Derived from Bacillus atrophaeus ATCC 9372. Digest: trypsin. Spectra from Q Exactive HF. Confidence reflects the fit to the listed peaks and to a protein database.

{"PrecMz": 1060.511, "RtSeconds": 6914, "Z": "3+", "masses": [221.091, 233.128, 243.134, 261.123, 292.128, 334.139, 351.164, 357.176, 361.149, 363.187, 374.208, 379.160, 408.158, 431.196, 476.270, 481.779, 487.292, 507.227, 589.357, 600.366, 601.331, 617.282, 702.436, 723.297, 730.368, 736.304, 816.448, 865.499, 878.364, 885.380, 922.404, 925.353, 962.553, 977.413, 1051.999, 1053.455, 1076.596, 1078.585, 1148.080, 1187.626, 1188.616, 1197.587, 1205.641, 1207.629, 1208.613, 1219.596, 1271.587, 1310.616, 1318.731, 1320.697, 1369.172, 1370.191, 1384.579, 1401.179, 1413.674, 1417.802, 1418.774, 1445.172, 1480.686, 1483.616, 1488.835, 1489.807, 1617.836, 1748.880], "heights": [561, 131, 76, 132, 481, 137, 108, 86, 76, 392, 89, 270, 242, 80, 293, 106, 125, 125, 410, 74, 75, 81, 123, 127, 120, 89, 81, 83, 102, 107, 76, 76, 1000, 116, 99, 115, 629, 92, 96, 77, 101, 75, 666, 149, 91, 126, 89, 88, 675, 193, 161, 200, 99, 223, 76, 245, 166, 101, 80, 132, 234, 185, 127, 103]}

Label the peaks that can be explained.
y3 +TDK 363.187; y4 +I 476.270; y5 +L 589.357; y6 +I 702.436; y7 +Y 865.499; y8 +P 962.553; y8++ 481.779; y9 +N 1076.596; y10 +E 1205.641; y11 +L 1318.731; y12 +V 1417.802; y13 +A 1488.835; y20++ 1148.080; y24++ 1401.179; b2 +GY 221.091; b3 +A 292.128; b4 +S 379.160; b8 885.380; y10-H2O 1187.626; y10-NH3 1188.616; b4-H2O 361.149; b17-H2O++ 922.404; a4 351.164; PY-CO internal 233.128; LE internal 243.134; PY internal 261.123; LEN internal 357.176; PYI internal 374.208; PYM(+15.99) internal 408.158; MEAV internal 431.196; PYIL internal 487.292; PYM(+15.99)V internal 507.227; PYM(+15.99)VTD internal 723.297

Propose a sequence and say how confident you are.
GYASPYM(+15.99)VTDSDKMEAVLENPYILITDK 0.98

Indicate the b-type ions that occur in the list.
b2, b3, b4 and b8.

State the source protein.
Chaperonin GroEL (groEL, A0ABM5LTA9), residues 196 to 223.